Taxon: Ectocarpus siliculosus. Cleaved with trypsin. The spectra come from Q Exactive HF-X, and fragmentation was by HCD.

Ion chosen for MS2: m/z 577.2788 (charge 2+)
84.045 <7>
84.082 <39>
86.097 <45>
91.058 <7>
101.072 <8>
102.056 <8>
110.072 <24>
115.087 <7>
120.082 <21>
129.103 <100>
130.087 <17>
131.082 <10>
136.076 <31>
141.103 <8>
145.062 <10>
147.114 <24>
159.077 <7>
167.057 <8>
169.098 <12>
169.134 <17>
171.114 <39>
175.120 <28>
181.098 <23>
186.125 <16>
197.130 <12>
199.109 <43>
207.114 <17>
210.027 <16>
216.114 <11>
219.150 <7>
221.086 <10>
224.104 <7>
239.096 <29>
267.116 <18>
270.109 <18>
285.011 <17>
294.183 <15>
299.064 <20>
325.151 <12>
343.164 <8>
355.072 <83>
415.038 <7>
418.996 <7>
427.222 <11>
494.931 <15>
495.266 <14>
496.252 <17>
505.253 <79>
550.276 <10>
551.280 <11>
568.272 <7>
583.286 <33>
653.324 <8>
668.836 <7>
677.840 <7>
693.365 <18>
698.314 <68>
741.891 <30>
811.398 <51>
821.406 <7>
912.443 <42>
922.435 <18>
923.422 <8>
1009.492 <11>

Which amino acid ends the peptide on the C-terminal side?
That is arginine (R).

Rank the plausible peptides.
1) GSPTIDSSYAR (very strong, 99%)

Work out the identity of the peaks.
Imm-L/I (86.097) | Imm-Y (136.076) | b2 (145.062) | y1 (175.120) | b3-H2O (224.104) | b4-H2O (325.151) | b4 (343.164) | internal-PTID (427.222) | y4 (496.252) | y9²⁺ (505.253) | parent-H2O²⁺ (568.272) | y5 (583.286) | y6 (698.314) | y7 (811.398) | y8 (912.443) | y9 (1009.492)

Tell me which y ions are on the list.
y1, y4, y5, y6, y7, y8 and y9.

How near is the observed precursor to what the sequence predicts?
m/z calculated: 577.2778. Resulting error: +1.7 ppm.